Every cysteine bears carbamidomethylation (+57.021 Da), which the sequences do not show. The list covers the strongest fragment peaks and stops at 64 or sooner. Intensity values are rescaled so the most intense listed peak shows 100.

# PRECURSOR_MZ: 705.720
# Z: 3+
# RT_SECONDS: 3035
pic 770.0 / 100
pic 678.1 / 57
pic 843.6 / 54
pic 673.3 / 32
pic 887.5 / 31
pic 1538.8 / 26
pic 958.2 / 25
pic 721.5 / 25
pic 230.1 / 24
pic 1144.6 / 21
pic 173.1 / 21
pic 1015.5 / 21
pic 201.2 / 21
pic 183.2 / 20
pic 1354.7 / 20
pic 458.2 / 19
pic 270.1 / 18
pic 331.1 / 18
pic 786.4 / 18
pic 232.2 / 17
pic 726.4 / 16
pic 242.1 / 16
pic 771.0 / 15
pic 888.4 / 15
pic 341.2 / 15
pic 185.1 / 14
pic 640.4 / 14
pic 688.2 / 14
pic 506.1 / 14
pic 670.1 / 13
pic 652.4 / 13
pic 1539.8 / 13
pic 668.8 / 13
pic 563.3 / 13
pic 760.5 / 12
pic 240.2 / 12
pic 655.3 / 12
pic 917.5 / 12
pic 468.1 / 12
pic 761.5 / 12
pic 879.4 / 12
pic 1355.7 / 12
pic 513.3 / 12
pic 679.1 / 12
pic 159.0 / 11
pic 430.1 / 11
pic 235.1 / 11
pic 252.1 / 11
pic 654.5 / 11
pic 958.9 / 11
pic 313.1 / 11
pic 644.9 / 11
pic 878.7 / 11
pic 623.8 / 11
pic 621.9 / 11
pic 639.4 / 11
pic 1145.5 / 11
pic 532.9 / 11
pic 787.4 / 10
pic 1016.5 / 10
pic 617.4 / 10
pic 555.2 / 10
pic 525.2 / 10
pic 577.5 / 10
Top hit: VTSAAFPSPIEKTISKPEGR (99%)
Mods: none; Intensity explained: 60%; Bonds covered: 13 of 19; Observed mass: 2114.138 Da; Order taken from the database: V1-T2, S3-A4, P9-I10, S15-K16, P17-E18, G19-R20
Matched peaks: y_14++ (770.0); y_12++ (678.1); y_15++ (843.6); y_6 (673.3); y_8 (887.5); y_14 (1538.8); y_18++ (958.2); y_13++ (721.5); y_10 (1144.6); a_2 (173.1); y_9 (1015.5); b_2 (201.2); y_12 (1354.7); y_4 (458.2); b_3-H2O (270.1); a_4 (331.1); y_7 (786.4); y_2 (232.2); y_8 isotope (888.4); b_4-H2O (341.2); y_14 isotope (1539.8); y_12-H2O++ (668.8); y_6-H2O (655.3); y_16++ (879.4); y_12 isotope (1355.7); b_5 (430.1); y_10 isotope (1145.5); y_7 isotope (787.4); y_9 isotope (1016.5)

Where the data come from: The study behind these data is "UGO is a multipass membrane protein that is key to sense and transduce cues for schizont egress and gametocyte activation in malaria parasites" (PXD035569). The sample was prepared from Plasmodium berghei ANKA. The sample: strain: ANKA; material: purified gametocytes; extract: co-immunoprecipitation, on-bead trypsin digest. Proteins were digested with trypsin. Instrument: Orbitrap Fusion Lumos. Fragment tolerance: 0.5 m/z.